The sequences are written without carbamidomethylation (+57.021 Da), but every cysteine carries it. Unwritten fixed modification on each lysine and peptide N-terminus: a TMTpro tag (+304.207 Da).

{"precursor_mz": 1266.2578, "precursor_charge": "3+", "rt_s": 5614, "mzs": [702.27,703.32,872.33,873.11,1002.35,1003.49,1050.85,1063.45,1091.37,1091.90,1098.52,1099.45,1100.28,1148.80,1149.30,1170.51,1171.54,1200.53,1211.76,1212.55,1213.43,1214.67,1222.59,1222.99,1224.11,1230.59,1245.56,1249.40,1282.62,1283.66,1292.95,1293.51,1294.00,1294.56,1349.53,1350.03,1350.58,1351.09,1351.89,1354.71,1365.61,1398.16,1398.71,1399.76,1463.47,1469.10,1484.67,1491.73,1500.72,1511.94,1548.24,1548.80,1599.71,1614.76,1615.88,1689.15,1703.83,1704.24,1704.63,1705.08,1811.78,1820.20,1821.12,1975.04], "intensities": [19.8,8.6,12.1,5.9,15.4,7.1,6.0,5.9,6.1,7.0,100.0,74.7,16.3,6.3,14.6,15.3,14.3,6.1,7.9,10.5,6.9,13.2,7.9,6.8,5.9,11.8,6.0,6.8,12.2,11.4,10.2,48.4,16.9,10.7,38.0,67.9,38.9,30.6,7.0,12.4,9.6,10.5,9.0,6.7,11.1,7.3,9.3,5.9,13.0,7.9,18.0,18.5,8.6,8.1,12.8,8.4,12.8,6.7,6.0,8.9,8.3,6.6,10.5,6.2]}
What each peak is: y6+ 702.27; y8+ 872.33; y10+ 1098.52; y11+ 1211.76; y12+ 1282.62; y14+ 1500.72; y15+ 1615.88; y22++ 1200.53; y25++ 1349.53; y26++ 1398.16; y30++ 1689.15; b5+ 1002.35; b7+ 1170.51; b18++ 1222.59; b20++ 1293.51; b21++ 1350.58; b23++ 1463.47; b24++ 1491.73; b25++ 1548.24; b28++ 1703.83; b30++ 1811.78; b17++ or y21++ 1149.30; y6+ iso1 703.32; b5+ iso1 1003.49; b7+ iso1 1171.54; y12+ iso1 1283.66
Putative IDs:
* DCVCYPAPMTVSCQAHN[Deamidated]FAAIPEGIPVDSER | 55%
* DCVCYPAPMTVSCQ[Deamidated]AHNFAAIPEGIPVDSER | 25%
Precursor neutral mass: 3795.752 Da

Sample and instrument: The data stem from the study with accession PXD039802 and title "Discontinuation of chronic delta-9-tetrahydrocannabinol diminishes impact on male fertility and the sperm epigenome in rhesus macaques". The material is from Macaca mulatta. Recorded for this sample: run type: fraction series; material: seminal fluid; mixed conditions: pre-THC, moderate THC, heavy THC and post-discontinuation samples plus pooled reference. The peptides result from digestion with trypsin. Measured on Orbitrap Fusion. The fragment scans are low resolution (about ±0.5 m/z).